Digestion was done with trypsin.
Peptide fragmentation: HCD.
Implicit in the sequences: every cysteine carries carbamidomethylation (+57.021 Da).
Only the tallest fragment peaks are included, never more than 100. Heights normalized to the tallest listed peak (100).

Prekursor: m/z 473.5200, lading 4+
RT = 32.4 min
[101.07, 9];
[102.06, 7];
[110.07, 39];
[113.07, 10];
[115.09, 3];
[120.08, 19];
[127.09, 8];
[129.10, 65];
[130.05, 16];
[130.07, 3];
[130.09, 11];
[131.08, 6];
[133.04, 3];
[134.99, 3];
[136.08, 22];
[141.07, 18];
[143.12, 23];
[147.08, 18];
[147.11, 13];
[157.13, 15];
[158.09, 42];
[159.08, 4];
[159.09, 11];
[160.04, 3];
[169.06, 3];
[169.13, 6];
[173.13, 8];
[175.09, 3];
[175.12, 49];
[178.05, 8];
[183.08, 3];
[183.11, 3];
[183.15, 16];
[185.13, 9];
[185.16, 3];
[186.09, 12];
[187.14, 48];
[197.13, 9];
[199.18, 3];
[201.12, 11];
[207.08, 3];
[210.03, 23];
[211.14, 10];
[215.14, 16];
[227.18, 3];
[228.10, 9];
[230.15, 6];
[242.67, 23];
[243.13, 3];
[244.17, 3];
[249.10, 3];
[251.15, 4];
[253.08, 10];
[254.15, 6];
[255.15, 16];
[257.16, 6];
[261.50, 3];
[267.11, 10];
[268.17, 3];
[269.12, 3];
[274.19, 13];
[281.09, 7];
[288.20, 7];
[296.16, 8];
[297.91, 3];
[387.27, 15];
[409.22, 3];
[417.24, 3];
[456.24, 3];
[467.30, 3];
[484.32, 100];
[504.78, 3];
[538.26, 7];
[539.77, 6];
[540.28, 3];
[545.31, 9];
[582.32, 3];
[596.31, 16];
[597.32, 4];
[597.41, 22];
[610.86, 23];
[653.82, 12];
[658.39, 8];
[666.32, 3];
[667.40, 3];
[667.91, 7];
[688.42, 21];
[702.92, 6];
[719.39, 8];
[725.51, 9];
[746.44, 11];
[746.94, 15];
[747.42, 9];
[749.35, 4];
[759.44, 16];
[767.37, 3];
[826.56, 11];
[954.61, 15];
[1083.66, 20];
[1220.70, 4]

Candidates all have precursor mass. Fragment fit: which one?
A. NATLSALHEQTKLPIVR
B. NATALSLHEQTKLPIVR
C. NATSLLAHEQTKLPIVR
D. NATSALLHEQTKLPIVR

(A)

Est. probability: 0.90
Fragment matches: 101.07 imm Q; 102.06 imm E; 110.07 imm H; 158.09 a2; 169.06 b2-NH3; 175.12 y1; 186.09 b2; 242.67 y4^2; 257.16 y2-NH3; 269.12 b3-H2O; 274.19 y2; 387.27 y3; 467.30 y4-NH3; 484.32 y4; 540.28 b6-H2O; 597.41 y5; 610.86 y10^2; 658.39 y11-H2O^2; 667.40 y11^2; 702.92 y12^2; 725.51 y6; 746.44 y13^2; 746.94 y13^2 M+1; 826.56 y7; 954.61 y8; 1083.66 y9; 1220.70 y10